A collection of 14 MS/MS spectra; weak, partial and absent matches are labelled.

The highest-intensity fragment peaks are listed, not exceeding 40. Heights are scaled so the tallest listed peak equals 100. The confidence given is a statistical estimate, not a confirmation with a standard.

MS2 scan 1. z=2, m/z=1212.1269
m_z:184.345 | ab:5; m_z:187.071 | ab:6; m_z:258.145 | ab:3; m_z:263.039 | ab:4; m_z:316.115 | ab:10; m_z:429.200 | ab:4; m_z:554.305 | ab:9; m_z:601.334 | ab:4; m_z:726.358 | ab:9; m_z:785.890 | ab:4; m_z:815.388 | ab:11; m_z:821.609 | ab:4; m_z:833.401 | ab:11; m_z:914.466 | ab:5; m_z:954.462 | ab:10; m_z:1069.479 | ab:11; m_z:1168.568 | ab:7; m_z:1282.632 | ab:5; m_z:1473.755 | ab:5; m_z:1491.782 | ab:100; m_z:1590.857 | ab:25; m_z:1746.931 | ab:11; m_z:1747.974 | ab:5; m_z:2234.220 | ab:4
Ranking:
1. GEELFTGVVPILVDLDGDVNGHK 75%
Labelled peaks:
ion	m/z
b(2)	187.071
internal-TGV	258.145
b(3)	316.115
b(4)	429.200
y(5)	554.305
y(7)	726.358
b(8)-18	815.388
b(8)	833.401
b(9)-18	914.466
y(9)	954.462
y(10)	1069.479
y(11)	1168.568
y(14)-18	1473.755
y(14)	1491.782
y(15)	1590.857
y(17)	1746.931

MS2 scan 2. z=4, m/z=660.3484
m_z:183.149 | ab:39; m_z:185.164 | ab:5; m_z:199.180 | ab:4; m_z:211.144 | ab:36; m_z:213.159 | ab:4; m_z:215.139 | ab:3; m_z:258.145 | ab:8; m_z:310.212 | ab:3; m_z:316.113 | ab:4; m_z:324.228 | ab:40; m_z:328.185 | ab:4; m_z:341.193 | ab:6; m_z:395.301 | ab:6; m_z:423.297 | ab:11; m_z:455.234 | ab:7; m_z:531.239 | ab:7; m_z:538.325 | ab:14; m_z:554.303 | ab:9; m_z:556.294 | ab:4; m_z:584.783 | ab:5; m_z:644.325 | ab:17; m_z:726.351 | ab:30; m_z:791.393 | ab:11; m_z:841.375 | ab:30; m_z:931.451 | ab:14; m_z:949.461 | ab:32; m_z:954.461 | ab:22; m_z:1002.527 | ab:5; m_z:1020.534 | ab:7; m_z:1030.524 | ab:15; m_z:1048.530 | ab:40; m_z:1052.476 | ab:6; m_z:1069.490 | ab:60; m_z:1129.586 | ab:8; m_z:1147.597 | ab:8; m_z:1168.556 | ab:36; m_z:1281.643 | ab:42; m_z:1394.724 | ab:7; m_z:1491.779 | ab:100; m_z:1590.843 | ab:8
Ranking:
1. SKGEELFTGVVPILVDLDGDVNGHK 75%
Labelled peaks:
ion	m/z
internal-PI-28	183.149
internal-LV-28	185.164
internal-PI	211.144
internal-LV	213.159
internal-TGV	258.145
internal-VPI	310.212
internal-GEE	316.113
internal-PIL	324.228
internal-LVD	328.185
y(3)	341.193
internal-VPIL	423.297
y(4)	455.234
b(5)	531.239
internal-PILVD	538.325
y(5)	554.303
y(11)^2	584.783
b(6)	644.325
y(7)	726.351
b(7)	791.393
y(8)	841.375
b(9)-18	931.451
b(9)	949.461
y(9)	954.461
a(10)	1020.534
b(10)-18	1030.524
b(10)	1048.530
y(10)	1069.490
b(11)-18	1129.586
b(11)	1147.597
y(11)	1168.556
y(12)	1281.643
y(13)	1394.724
y(14)	1491.779
y(15)	1590.843

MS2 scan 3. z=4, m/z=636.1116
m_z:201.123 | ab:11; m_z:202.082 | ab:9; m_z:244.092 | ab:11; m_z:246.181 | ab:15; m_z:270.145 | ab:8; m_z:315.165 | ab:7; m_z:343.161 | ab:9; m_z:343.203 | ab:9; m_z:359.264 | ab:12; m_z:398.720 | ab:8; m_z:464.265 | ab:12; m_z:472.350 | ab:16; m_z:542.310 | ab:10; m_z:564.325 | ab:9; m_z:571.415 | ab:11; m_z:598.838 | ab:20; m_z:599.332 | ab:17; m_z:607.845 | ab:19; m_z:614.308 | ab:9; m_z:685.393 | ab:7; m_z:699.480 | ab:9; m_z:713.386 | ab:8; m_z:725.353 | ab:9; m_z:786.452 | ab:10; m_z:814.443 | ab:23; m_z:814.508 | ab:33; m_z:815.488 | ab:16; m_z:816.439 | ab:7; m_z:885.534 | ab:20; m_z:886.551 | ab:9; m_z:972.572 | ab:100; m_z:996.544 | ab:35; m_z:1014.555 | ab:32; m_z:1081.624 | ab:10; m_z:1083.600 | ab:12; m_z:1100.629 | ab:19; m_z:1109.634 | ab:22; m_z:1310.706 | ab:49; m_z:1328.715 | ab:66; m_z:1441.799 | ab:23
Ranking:
1. (+57.02)-KKVGNTELSISNLQSADQVLLVK 50%
2. KK(+57.02)VGNTELSISNLQSADQVLLVK 10%
3. K(+57.02)KVGNTELSISNLQSADQVLLVK 10%
Too few site-determining ions to place the modification firmly.
Labelled peaks, taking the likeliest candidate:
ion	m/z
internal-LS	201.123
internal-SN	202.082
internal-DQ	244.092
y(2)	246.181
internal-ISN	315.165
internal-DQV	343.161
b(6)^2	343.203
y(3)	359.264
b(7)-18^2	398.720
b(8)^2	464.265
y(4)	472.350
y(10)-17^2	542.310
b(10)^2	564.325
y(5)	571.415
b(11)-18^2	598.838
b(11)-17^2	599.332
b(11)^2	607.845
b(6)	685.393
y(6)	699.480
b(7)	814.443
y(7)	814.508
y(8)	885.534
y(9)	972.572
b(9)-18	996.544
b(9)	1014.555
y(10)-17	1083.600
y(10)	1100.629
b(10)-18	1109.634
b(12)-18	1310.706
b(12)	1328.715
b(13)	1441.799

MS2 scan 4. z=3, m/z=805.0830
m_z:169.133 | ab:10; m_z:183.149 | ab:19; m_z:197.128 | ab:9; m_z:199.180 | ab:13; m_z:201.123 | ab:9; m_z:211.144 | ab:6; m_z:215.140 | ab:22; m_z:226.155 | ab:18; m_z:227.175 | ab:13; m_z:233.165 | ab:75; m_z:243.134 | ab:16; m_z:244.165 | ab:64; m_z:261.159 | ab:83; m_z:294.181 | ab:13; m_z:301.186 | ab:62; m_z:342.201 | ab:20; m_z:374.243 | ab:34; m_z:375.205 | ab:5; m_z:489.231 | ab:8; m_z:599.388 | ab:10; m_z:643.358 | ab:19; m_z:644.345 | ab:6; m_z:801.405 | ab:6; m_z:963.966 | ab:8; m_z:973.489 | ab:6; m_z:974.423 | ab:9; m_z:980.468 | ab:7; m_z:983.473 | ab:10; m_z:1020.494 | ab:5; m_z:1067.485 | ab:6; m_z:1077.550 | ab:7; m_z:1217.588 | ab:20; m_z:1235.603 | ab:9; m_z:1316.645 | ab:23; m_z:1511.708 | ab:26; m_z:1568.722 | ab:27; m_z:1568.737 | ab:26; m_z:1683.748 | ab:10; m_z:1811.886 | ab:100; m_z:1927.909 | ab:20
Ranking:
1. FILLDPNGNIVSSDATRPSD(+57.02)PK 20%
2. FILLDPNGNIVSSD(+57.02)ATRPSDPK 20%
Too few site-determining ions to place the modification firmly.
Labelled peaks, taking the likeliest candidate:
ion	m/z
internal-IL-28	199.180
y(2)-18	226.155
internal-IL	227.175
a(2)	233.165
y(2)	244.165
b(2)	261.159
internal-LLD	342.201
b(3)	374.243
y(18)^2	963.966
y(19)^2	1020.494
y(12)	1316.645
y(17)	1811.886

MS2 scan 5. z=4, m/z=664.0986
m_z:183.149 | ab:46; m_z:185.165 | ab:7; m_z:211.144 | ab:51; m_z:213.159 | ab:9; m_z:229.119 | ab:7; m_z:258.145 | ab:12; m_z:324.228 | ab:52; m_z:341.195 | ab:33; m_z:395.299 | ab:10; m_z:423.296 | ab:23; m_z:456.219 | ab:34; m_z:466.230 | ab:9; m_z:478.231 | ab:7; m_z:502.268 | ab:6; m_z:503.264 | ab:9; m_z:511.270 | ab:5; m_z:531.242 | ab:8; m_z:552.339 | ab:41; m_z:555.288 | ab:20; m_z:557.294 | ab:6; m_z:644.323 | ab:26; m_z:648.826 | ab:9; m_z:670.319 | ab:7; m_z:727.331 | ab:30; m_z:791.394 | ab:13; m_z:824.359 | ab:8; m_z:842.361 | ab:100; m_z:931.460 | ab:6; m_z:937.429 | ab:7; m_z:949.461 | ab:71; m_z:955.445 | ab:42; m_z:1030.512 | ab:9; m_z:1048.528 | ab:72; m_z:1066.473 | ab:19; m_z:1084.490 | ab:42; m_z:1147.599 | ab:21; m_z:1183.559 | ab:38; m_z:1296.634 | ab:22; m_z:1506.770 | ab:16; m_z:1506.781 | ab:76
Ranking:
1. SKGEELFTGVVPILVELDGDVN(+0.98)GHK 99%
Elemental formula: C118H189N29O40
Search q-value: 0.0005
Protein match: Green fluorescent protein (GFP, P42212)
Protein's organism: Aequorea victoria
Labelled peaks:
ion	m/z
internal-PI-28	183.149
internal-LV-28	185.165
internal-PI	211.144
internal-LV	213.159
internal-VE	229.119
internal-TGV	258.145
internal-PIL	324.228
y(3)	341.195
internal-VPIL	423.296
y(4)	456.219
b(9)-18^2	466.230
y(9)^2	478.231
b(5)	531.242
internal-PILVE	552.339
y(5)	555.288
b(6)	644.323
y(12)^2	648.826
y(6)	670.319
y(7)	727.331
b(7)	791.394
y(8)-18	824.359
y(8)	842.361
b(9)-18	931.460
y(9)-18	937.429
b(9)	949.461
y(9)	955.445
b(10)-18	1030.512
b(10)	1048.528
y(10)-18	1066.473
y(10)	1084.490
b(11)	1147.599
y(11)	1183.559
y(12)	1296.634
y(14)	1506.781

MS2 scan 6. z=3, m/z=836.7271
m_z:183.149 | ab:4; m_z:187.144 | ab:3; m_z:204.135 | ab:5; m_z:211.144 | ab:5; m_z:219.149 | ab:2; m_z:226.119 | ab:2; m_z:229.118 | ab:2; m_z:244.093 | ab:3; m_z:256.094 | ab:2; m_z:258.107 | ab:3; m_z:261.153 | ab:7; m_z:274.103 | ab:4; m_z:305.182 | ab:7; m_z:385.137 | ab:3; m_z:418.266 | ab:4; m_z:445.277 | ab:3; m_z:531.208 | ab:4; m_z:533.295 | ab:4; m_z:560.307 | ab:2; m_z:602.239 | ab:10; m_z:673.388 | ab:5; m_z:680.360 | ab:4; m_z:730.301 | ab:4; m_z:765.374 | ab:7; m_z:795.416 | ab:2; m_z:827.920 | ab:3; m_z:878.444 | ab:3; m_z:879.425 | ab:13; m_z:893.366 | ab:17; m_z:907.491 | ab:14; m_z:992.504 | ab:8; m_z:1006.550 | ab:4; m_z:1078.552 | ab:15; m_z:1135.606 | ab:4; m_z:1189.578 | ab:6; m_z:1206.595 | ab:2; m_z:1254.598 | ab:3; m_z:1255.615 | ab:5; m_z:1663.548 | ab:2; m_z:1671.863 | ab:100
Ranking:
1. (+57.02)-DTEQAQYYFVQGNAYLDLANK 60%
2. D(+57.02)TEQAQYYFVQGNAYLDLANK 15%
Too few site-determining ions to place the modification firmly.
Labelled peaks, taking the likeliest candidate:
ion	m/z
b(2)-18	256.094
y(2)	261.153
b(2)	274.103
b(3)-18	385.137
y(4)	445.277
b(4)	531.208
y(5)	560.307
b(5)	602.239
y(6)	673.388
b(6)	730.301
b(7)	893.366
y(8)	907.491
y(10)	1078.552
y(11)-17	1189.578

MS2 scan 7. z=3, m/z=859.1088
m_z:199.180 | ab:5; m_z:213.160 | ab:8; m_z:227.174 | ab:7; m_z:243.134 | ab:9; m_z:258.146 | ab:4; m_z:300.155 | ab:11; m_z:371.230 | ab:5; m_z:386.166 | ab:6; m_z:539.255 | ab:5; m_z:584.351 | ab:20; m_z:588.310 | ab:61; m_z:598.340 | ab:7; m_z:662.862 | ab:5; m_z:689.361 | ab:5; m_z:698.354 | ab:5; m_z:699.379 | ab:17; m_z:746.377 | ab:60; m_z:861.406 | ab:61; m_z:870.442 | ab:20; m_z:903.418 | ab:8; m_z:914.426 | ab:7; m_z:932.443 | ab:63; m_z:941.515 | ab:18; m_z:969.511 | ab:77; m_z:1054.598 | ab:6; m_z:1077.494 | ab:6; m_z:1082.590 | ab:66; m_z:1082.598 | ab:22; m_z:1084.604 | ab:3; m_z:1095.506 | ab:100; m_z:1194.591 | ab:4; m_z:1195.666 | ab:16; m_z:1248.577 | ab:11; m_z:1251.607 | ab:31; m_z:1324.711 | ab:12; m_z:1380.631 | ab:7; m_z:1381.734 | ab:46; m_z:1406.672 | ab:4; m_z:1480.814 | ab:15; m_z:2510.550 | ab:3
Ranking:
1. RNTLVN(+0.98)GGGVILEGVYADGTPNTTR 99%
Elemental formula: C109H179N33O39
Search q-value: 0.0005
Protein match: SusC-like TonB-dependent receptor (Fjoh_0403, A5FMY7)
Protein's organism: Flavobacterium johnsoniae
Labelled peaks:
ion	m/z
internal-IL-28	199.180
internal-LV	213.160
internal-IL	227.174
internal-LE	243.134
internal-LEG	300.155
y(10)-18^2	539.255
b(5)	584.351
y(5)	588.310
b(12)^2	598.340
b(13)^2	662.862
y(6)	689.361
b(6)	699.379
y(7)	746.377
y(8)	861.406
b(9)	870.442
y(9)-18	914.426
y(9)	932.443
a(10)	941.515
b(10)	969.511
a(11)	1054.598
y(10)-18	1077.494
b(11)	1082.598
y(10)	1095.506
y(11)	1194.591
b(12)	1195.666
y(12)	1251.607
b(13)	1324.711
y(13)	1380.631
b(14)	1381.734
b(15)	1480.814

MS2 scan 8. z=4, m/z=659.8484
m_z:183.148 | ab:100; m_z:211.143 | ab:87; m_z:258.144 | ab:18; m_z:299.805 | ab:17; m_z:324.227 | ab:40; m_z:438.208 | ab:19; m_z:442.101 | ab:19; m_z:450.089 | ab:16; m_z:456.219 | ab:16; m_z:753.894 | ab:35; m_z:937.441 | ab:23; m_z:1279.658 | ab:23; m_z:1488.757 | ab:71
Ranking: not identified

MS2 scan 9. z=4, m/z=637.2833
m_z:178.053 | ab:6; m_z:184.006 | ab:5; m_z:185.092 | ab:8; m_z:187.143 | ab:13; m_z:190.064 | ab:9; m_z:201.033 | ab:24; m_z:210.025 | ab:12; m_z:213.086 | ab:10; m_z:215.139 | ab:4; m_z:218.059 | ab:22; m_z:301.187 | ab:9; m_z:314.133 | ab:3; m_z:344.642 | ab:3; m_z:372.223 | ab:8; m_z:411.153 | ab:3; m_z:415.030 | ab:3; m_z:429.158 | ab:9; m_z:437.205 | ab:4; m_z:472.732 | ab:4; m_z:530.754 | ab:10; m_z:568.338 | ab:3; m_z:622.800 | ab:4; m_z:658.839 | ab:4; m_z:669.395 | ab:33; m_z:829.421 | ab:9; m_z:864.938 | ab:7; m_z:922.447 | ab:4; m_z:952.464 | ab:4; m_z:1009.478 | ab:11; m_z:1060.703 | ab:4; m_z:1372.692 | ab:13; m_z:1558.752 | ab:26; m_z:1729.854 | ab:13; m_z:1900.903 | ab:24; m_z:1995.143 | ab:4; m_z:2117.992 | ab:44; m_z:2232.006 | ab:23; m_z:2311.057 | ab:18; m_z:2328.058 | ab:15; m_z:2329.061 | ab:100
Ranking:
1. GC(+57.02)PDTDGDGIADKD(+57.02)DKC(+57.02)PTVAGPK 30%
2. GC(+57.02)PDTDGDGIADKDD(+57.02)KC(+57.02)PTVAGPK 30%
3. GC(+57.02)PDTDGDGIADKDDK(+57.02)C(+57.02)PTVAGPK 10%
Too few site-determining ions to place the modification firmly.
Labelled peaks, taking the likeliest candidate:
ion	m/z
internal-PD-28	185.092
a(2)	190.064
internal-PD	213.086
b(2)	218.059
y(3)	301.187
internal-PDT	314.133
y(4)	372.223
internal-PDTD	429.158
y(11)^2	622.800
y(7)	669.395
y(8)	829.421
y(16)^2	864.938
y(17)^2	922.447
y(12)	1372.692
y(14)	1558.752
y(18)	1900.903
y(21)	2232.006
y(22)-18	2311.057
y(22)	2329.061

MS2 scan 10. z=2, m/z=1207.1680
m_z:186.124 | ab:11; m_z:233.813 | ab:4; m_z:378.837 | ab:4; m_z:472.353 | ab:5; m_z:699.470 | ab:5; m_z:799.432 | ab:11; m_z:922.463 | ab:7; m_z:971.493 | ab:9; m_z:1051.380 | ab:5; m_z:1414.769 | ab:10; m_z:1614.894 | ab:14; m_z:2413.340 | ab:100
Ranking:
1. (+57.02)-KVGNTELSISNLQSADQVLLVK 35%
Labelled peaks:
ion	m/z
b(1)	186.124
y(4)	472.353
y(6)	699.470
b(7)	799.432
b(18)^2	971.493
y(13)	1414.769
y(15)	1614.894

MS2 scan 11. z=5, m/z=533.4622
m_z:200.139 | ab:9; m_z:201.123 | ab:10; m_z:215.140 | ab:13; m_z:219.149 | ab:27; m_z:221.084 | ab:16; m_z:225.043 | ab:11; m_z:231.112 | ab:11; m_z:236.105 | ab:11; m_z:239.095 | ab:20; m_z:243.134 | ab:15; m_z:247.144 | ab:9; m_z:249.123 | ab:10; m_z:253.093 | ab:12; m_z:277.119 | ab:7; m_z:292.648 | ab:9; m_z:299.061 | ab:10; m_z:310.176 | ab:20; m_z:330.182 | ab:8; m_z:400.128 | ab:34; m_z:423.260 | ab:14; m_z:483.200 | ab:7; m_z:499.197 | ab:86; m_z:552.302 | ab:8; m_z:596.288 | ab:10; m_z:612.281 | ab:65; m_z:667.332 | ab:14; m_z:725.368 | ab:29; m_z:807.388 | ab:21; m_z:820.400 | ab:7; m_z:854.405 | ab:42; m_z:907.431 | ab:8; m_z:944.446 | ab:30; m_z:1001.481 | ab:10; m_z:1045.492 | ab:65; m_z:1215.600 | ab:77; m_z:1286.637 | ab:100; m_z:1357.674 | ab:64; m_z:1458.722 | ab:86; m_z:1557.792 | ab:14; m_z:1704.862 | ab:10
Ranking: none found

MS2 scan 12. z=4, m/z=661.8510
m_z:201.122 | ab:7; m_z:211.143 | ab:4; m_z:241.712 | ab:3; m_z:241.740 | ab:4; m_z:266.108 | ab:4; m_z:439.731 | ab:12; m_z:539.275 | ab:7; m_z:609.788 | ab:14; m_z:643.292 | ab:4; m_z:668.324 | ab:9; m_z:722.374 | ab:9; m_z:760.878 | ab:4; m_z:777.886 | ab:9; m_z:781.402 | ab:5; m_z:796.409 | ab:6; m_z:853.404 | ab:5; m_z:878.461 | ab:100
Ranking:
1. AN(+0.98)GQTVLAEGEKINQVLPLEGFSTK 50%
2. ANGQTVLAEGEKIN(+0.98)QVLPLEGFSTK 5%
Labelled peaks, taking the likeliest candidate:
ion	m/z
internal-TV	201.122
internal-LP	211.143
y(8)^2	439.731
y(5)	539.275
y(6)	668.324
b(15)^2	777.886
y(7)	781.402
y(8)	878.461

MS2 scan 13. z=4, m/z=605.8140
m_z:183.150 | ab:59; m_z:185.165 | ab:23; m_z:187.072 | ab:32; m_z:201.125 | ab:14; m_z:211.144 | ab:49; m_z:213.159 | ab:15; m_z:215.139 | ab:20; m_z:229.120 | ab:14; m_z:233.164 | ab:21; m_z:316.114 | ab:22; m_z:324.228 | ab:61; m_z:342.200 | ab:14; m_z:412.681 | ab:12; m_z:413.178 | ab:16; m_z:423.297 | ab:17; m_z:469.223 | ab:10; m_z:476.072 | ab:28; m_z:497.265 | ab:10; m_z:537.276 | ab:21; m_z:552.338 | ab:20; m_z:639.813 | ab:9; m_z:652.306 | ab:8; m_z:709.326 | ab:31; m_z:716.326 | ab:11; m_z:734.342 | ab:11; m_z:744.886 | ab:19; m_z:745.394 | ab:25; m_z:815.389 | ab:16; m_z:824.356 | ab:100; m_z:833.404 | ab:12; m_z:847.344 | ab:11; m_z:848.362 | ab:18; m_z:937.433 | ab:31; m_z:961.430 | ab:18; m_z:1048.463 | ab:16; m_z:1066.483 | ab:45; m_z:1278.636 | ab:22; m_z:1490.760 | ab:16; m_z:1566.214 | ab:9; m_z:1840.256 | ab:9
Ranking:
1. GEELFTGVVPILVELDGDVN(-17.03)GHK 70%
Labelled peaks:
ion	m/z
internal-PI-28	183.150
internal-LV-28	185.165
b(2)	187.072
internal-VE-28	201.125
internal-PI	211.144
internal-LV	213.159
internal-VE	229.120
b(3)	316.114
internal-PIL	324.228
internal-LVE	342.200
y(8)^2	412.681
internal-VPIL	423.297
y(9)^2	469.223
y(5)	537.276
internal-PILVE	552.338
y(12)^2	639.813
y(6)	652.306
y(7)	709.326
b(7)-18	716.326
b(7)	734.342
y(14)^2	744.886
y(21)^3	745.394
b(8)-18	815.389
y(8)	824.356
b(8)	833.404
y(9)	937.433
y(10)-18	1048.463
y(10)	1066.483
y(12)	1278.636

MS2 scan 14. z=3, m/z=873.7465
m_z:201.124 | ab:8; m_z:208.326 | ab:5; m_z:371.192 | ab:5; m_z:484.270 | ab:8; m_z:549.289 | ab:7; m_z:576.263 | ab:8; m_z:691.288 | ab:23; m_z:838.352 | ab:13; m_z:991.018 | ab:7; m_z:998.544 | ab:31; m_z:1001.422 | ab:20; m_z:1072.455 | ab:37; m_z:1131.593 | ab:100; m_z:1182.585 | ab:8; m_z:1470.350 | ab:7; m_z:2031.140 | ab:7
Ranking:
1. TSSYATGPANLGNSLIAYFN(+0.98)ENDAK 55%
2. TSSYATGPANLGNSLIAYFNEN(+0.98)DAK 5%
Too few site-determining ions to place the modification firmly.
Labelled peaks, taking the likeliest candidate:
ion	m/z
y(2)-17	201.124
y(5)	576.263
y(6)	691.288
y(7)	838.352
y(8)	1001.422
y(9)	1072.455

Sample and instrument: Taxonomy: Flavobacterium johnsoniae. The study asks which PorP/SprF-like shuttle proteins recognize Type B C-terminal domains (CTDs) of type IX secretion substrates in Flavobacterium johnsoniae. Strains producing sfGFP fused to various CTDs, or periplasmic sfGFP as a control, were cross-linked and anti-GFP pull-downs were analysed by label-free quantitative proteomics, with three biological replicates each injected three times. Enzyme: trypsin. These spectra were measured on Q Exactive Plus. Note that fragments of known charge are reported as if singly charged.